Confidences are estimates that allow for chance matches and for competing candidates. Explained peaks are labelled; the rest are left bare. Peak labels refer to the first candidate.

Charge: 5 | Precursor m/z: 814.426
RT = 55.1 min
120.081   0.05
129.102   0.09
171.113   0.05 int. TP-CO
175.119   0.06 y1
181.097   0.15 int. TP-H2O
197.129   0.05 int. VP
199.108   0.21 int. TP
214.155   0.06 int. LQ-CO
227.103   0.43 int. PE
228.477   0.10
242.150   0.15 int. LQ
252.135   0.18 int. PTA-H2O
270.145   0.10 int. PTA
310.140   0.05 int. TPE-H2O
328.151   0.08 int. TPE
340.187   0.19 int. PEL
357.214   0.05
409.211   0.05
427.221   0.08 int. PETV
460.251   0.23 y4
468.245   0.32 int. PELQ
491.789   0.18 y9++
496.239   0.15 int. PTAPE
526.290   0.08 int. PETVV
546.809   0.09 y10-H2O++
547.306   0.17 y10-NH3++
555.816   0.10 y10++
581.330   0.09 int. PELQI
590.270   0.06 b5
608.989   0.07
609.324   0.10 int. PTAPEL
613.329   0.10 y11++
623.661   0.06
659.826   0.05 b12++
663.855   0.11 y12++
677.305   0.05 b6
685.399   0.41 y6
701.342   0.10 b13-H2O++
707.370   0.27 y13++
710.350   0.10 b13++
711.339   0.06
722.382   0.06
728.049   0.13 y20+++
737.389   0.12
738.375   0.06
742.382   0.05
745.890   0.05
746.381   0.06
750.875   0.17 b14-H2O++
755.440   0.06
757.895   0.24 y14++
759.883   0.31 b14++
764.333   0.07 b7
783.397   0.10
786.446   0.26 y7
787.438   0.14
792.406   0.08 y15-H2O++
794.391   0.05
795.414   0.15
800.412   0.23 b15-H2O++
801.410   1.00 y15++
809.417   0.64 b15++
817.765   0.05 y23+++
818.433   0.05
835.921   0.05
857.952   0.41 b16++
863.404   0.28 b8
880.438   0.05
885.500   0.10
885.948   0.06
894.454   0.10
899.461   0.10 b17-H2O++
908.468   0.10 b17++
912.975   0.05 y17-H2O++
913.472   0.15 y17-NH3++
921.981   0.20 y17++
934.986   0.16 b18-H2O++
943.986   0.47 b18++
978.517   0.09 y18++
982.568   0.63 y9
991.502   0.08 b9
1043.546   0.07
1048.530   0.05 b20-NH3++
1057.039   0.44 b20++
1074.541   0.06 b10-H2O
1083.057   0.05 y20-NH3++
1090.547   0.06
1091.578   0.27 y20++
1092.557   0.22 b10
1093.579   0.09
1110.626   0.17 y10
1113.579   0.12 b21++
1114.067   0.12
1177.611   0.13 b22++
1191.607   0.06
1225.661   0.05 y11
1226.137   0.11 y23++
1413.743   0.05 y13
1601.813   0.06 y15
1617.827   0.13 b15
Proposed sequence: SRTNMSSVKTPETVVPTAPELQISTSTDQPVTPKPTSR 0.99
Modifications: none
Formula: C172H291N49O62S
Monoisotopic mass: 4067.0845 Da
Matched intensity: 85%
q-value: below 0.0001
Protein match: Mediator of DNA damage checkpoint protein 1 (MDC1, Q14676)
Species: Homo sapiens
Residues whose order the peaks leave open: S1-M5, P11-E12, P19-E20, P30-V31, P33-K34, P35-S37

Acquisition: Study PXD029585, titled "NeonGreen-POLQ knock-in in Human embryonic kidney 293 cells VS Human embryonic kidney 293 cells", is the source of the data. The biological material was derived from Homo sapiens. Conditions of this sample: strain: HEK-293T; material: nuclear extract; extract: mNeonGreen-Trap immunoprecipitation. The peptides result from digestion with trypsin. These are HCD spectra acquired on Orbitrap Exploris 480.